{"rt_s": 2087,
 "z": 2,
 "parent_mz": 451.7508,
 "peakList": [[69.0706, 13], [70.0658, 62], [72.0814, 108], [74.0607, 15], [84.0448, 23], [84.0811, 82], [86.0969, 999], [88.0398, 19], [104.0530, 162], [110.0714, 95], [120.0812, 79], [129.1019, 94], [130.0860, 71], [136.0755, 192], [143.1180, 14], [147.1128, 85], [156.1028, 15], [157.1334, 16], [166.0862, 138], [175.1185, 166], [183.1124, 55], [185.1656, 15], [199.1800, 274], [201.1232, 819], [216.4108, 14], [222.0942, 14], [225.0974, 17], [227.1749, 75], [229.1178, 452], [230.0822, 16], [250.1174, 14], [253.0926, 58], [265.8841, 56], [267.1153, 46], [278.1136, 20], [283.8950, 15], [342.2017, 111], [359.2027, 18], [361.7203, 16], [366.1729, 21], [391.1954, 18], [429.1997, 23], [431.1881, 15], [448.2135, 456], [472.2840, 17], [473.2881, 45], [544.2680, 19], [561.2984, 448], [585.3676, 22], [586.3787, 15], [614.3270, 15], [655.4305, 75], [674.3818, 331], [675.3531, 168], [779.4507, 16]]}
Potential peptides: {"DIIIGSER": "very high"}
Formula: C38H67N11O14
Bond coverage: 5 of 7
Organism: Saccharomyces cerevisiae
Measured neutral mass: 901.487 Da
Fragment assignments:
84.0448  imm. E-H2O
86.0969  imm. L/I
88.0398  a1+
175.1185  y1+
199.1800  internal II-CO
201.1232  a2+
227.1749  internal II
229.1178  b2+
342.2017  b3+
391.1954  y3+
431.1881  y4-NH3+
448.2135  y4+
544.2680  y5-NH3+
561.2984  y5+
674.3818  y6+

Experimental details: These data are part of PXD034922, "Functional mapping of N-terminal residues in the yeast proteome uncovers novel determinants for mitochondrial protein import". Organism(s): Saccharomyces cerevisiae. Sample details: strain: BY4741; material: cells; genotype: ARD1-protein A tagged; treatment: bait Ard1p (NatA); extract: IgG affinity purification of translating ribosomes (sel-TRAP). Digest: trypsin. Spectra from Q Exactive, fragmentation method HCD.